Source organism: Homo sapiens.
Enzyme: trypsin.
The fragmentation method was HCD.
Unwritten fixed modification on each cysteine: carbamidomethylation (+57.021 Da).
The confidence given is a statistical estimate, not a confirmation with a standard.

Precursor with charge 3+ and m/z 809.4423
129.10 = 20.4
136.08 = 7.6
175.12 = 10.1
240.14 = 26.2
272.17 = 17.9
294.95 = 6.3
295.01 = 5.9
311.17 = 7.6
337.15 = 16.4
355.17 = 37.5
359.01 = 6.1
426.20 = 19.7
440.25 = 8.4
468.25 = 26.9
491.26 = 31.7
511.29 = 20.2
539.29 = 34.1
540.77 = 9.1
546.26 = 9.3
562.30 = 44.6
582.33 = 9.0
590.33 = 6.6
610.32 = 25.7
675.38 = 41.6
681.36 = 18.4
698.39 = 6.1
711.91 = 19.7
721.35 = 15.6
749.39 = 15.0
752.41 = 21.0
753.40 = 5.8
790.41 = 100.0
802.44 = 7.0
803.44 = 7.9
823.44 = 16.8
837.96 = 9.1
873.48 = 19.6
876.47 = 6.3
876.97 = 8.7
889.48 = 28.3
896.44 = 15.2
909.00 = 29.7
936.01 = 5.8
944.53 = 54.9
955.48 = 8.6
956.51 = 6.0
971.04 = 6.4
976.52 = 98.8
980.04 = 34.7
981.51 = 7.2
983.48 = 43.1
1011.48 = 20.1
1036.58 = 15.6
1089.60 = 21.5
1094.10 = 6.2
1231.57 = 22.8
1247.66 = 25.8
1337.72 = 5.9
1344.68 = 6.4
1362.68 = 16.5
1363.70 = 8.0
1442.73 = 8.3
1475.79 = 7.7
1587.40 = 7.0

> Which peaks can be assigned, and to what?
y1 (175.12), y4 (491.26), y5 (562.30), y6 (675.38), y7 (790.41), y8 (889.48), y9 (976.52), y10 (1089.60), y12 (1247.66), y13 (1362.68), y14 (1475.79), y15++ (802.44), y16++ (837.96), y17++ (873.48), y18++ (909.00), y19++ (944.53), y20++ (980.04), y21++ (1036.58), y22++ (1094.10), b2 (240.14), b3 (355.17), b4 (468.25), b5 (539.29), b6 (610.32), b7 (681.36), b8 (752.41), b9 (823.44), b12++ (590.33), b14 (1337.72), b18++ (876.47), y13-H2O (1344.68), y19-NH3++ (936.01), y20-H2O++ (971.04), b3-H2O (337.15), a4 (440.25), a5 (511.29), a6 (582.33), precursor-H2O+++ (803.44), b18++ iso1 (876.97)

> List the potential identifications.
[Gln->pyro-Glu]-QKDLAAAAAKLDGTLSVDLASTQR
Posterior probability: 99%